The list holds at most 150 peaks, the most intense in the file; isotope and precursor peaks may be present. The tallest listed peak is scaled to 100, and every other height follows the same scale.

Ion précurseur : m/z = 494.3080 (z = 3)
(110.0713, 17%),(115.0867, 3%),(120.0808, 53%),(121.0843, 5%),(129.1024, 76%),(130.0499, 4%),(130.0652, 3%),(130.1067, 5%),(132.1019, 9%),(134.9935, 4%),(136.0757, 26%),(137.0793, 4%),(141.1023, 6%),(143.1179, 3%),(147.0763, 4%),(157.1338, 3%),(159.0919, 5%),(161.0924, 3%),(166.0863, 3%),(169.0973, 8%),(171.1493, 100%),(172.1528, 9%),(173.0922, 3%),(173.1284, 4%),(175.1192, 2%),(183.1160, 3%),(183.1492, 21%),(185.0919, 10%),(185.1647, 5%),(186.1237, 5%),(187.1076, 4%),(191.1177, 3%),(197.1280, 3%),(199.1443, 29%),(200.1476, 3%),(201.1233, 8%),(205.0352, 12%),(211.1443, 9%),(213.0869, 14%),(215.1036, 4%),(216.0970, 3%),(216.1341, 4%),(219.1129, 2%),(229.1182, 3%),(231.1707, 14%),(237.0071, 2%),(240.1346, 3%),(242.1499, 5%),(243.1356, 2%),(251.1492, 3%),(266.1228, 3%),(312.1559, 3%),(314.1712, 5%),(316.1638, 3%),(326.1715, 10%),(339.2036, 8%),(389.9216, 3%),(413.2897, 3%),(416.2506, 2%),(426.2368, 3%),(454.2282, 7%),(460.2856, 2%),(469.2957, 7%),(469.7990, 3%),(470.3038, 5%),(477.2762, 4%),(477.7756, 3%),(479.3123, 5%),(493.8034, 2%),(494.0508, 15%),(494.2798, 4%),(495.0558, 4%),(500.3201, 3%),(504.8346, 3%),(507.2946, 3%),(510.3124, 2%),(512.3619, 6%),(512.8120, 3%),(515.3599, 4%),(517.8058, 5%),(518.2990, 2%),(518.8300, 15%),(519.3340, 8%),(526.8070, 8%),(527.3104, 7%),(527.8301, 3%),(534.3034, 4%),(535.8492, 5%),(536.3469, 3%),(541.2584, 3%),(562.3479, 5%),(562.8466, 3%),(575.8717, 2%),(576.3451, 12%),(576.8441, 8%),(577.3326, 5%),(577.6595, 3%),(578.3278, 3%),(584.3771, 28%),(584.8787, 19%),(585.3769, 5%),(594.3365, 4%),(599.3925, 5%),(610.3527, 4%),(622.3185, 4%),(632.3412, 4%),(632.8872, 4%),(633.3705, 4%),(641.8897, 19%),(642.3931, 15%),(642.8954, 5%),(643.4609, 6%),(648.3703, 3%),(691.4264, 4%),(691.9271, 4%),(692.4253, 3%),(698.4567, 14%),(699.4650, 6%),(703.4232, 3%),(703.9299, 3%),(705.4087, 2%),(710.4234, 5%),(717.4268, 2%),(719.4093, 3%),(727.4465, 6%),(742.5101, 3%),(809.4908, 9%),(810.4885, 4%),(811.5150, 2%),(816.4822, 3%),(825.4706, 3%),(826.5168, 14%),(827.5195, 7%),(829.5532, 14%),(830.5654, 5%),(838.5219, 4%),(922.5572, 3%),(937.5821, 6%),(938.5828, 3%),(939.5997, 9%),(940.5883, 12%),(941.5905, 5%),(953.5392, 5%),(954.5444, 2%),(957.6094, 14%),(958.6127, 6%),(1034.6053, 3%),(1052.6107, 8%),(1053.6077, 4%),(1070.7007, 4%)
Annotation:
a2: 171.1493
b2: 199.1443
y11^2: 584.3771
y12^2: 641.8897
y11^2 M+1: 584.8787
y12^2 M+1: 642.3931
y8: 829.5532
y9: 957.6094
y2: 231.1707
y9-NH3: 940.5883
b11^2: 576.3451
internal-DPI: 326.1715
y1: 132.1019
a2 M+1: 172.1528
y9-H2O: 939.5997
b11^2 M+1: 576.8441
internal-PIQ: 339.2036
internal-DPIQ: 454.2282
y9 M+1: 958.6127
b3: 314.1712
y12^2 M+2: 642.8954
y11^2 M+2: 585.3769
y10^2: 535.8492
y9^2: 479.3123
y9-NH3 M+1: 941.5905
y12-NH3^2: 633.3705
y5: 515.3599
y13^2: 691.4264
y12-H2O^2: 632.8872
y13^2 M+1: 691.9271
y10: 1070.7007
internal-VKGK: 413.2897
y13^2 M+2: 692.4253
b2 M+1: 200.1476
internal-PIQS: 426.2368
y11^3: 389.9216
y7: 742.5101
internal-VDP: 312.1559
y10^2 M+1: 536.3469
y11-NH3^2: 575.8717
Putative peptide: VVDPIQSVKGKVVI (firm, 99%)
PTMs: none | Elemental formula: C68H121N17O19 | Calculated mass: 1479.9025 Da | Precursor error: -0.2 ppm | Intensity explained: 38% | Backbone bonds with an ion: 11 of 13 | Organism: Homo sapiens | Neutral mass: 1479.902 Da | Order taken from the database: V8-K9, G10-K11

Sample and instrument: Organisms in this study: Escherichia coli and Homo sapiens. The peptides were analyzed without enzymatic digestion. Instrument: Orbitrap Exploris 480 (fragmentation by HCD).